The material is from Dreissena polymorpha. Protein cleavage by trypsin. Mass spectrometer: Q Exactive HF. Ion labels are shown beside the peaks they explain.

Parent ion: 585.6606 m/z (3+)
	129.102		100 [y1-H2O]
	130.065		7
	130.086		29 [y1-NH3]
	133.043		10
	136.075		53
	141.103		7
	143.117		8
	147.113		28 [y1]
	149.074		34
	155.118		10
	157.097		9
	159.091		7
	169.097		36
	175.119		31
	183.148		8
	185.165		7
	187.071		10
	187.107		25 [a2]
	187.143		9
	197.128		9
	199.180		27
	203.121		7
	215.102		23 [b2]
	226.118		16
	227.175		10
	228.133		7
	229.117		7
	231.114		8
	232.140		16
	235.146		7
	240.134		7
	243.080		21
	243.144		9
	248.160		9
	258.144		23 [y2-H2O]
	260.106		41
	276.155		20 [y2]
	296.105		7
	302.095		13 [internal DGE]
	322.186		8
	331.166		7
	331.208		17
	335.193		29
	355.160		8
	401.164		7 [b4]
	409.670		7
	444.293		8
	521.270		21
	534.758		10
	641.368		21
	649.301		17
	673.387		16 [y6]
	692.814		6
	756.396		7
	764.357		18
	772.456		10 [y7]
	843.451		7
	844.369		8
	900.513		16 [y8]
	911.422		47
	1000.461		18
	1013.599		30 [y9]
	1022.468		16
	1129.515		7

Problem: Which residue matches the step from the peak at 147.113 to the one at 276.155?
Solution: It works out to 129.042, which fits glutamate (E) (residue mass 129.043).

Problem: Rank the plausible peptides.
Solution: VDGEVNKLQVNALVEK
Probability correct: 99%

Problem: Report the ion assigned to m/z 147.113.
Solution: Identity of m/z 147.113: y1 - the last residue (K), charge 1+.

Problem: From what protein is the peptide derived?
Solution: MIB/HERC2 domain-containing protein (DPMN_061406, A0A9D4C7D6), residues 305 to 320 (not unique: other genes encoding it, 3).

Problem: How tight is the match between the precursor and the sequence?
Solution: The theoretical value, m/z 585.6597, yields a relative error of +1.5 ppm.

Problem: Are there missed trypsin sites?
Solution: 1 altogether: after K7.